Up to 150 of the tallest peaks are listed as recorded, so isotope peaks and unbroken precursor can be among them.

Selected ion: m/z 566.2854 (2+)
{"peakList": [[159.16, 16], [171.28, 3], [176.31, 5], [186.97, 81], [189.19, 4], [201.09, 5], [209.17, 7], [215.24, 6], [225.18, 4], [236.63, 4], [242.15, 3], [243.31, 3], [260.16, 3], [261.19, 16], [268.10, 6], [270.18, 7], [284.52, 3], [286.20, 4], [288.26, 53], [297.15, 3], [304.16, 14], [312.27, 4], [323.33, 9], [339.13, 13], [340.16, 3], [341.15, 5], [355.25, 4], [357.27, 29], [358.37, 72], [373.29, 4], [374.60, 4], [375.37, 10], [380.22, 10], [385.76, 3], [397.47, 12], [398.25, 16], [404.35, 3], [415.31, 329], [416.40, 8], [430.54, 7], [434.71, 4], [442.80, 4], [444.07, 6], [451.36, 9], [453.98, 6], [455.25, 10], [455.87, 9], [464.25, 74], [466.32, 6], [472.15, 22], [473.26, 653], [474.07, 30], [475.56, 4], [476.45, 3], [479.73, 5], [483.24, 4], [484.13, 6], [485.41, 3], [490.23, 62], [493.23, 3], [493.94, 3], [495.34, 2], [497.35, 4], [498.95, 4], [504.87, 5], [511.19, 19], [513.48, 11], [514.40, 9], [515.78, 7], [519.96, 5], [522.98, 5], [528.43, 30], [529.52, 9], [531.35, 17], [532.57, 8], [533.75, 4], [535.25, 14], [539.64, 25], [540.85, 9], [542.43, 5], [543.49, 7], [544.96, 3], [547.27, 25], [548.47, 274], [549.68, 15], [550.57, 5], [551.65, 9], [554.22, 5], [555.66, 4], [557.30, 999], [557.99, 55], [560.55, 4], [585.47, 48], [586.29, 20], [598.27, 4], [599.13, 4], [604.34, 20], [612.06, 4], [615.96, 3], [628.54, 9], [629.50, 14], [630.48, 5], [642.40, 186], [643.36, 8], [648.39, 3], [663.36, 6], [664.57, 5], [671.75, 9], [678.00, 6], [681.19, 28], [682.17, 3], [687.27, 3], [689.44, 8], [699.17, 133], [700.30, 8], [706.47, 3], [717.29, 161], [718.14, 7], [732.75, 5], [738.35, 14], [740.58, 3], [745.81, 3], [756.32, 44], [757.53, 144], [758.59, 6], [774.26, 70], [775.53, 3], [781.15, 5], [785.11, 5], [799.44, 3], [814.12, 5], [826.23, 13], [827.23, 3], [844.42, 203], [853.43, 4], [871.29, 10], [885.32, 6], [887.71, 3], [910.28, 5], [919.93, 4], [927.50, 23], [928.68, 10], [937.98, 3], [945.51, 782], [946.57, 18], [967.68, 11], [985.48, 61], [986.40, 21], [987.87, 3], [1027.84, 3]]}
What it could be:
1. SVTSDGGLGPNK (prob. 0.99)
Modifications: none; Calculated monoisotopic mass: 1130.5568 Da; Mass error: -0.5 ppm; Bonds covered: 9 of 11; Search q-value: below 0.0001; From protein: 6-phosphogluconolactonase like protein (HYQ45_004681, A0A8I2ZSI1); Residues whose order the peaks leave open: S1-V2, P10-N11
Annotation:
186.97,b2
288.26,b3
357.27,b4-H2O
358.37,y3
415.31,y4
416.40,y4 isotope
464.25,y10-H2O^2
472.15,b5-H2O
473.26,y10^2
490.23,b5
528.43,y5
529.52,y5 isotope
547.27,b6
557.30,precursor-H2O^2
585.47,y6
586.29,y6 isotope
604.34,b7
642.40,y7
643.36,y7 isotope
699.17,b8-H2O
700.30,b8-H2O isotope
717.29,b8
718.14,b8 isotope
756.32,b9-H2O
757.53,y8
758.59,y8 isotope
774.26,b9
844.42,y9
927.50,y10-H2O
928.68,y10-H2O isotope
945.51,y10
946.57,y10 isotope
985.48,b11
986.40,b11 isotope

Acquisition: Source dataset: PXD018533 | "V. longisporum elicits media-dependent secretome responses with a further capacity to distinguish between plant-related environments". The biological source of the sample is Verticillium longisporum. Experimental condition: strain: Vl43; material: culture supernatant (exoproteome); medium: simulated xylem medium; time: 4 days in test medium after 4 days pre-culture. The enzyme used for digestion was trypsin. The mass spectrometer used was LTQ Orbitrap Velos, with CID as the fragmentation method. Low-resolution MS/MS; allow 0.5 m/z on fragment masses.